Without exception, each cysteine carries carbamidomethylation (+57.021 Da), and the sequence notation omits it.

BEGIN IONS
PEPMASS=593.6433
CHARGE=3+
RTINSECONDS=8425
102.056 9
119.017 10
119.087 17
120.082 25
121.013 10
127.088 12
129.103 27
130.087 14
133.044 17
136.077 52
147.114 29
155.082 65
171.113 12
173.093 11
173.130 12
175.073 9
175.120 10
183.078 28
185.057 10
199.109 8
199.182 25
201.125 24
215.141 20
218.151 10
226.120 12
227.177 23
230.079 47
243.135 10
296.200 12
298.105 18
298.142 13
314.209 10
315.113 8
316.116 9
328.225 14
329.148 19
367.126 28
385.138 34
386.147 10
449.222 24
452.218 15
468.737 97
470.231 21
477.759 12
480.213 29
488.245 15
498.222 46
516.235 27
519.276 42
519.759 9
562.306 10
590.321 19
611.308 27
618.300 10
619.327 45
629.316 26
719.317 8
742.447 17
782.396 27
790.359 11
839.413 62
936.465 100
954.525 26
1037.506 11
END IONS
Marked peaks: y1 +K at 147.114 | y2 +A at 218.151 | y4 +CA at 449.222 | y5 +L at 562.306 | y6 +G at 619.327 | y7 +Y at 782.396 | y8 +G at 839.413 | y9 +P at 936.465 | y9^2 at 468.737 | y10 +T at 1037.506 | b3 +EAN[+0.9840] at 316.116 | b5 +SI at 516.235 | b6 +I at 629.316 | y1-H2O at 129.103 | y1-NH3 at 130.087 | y2-NH3 at 201.125 | b2-H2O at 183.078 | b3-H2O at 298.105 | b4-H2O at 385.138 | b5-H2O at 498.222 | b6-H2O at 611.308 | a1 at 102.056 | a2 at 173.093 | int(PG-CO) at 127.088 | int(PG) at 155.082 | int(GL) at 171.113 | int(TP) at 199.109 | int(II-CO) at 199.182 | int(IT) at 215.141 | int(II) at 227.177 | int(SII-H2O) at 296.200 | int(SII) at 314.209 | int(IIT) at 328.225 | C(cam) immonium at 133.044 | Y immonium at 136.077
Call: EAN[+0.9840]SIIITPGYGLCAAK, probability 99%
Elemental formula: C78H127N19O26S
Mass error: +9.0 ppm
Explained intensity: 67%
Protein's organism: Homo sapiens
Precursor neutral mass: 1777.908 Da
Order not shown by the fragments: E1-N3, S4-I5, C14-A15

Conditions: Sample organism: Homo sapiens. Experimental condition: method: Q Exactive, LC-MS/MS. The peptides come from proteins digested with trypsin. Fragmentation method: HCD.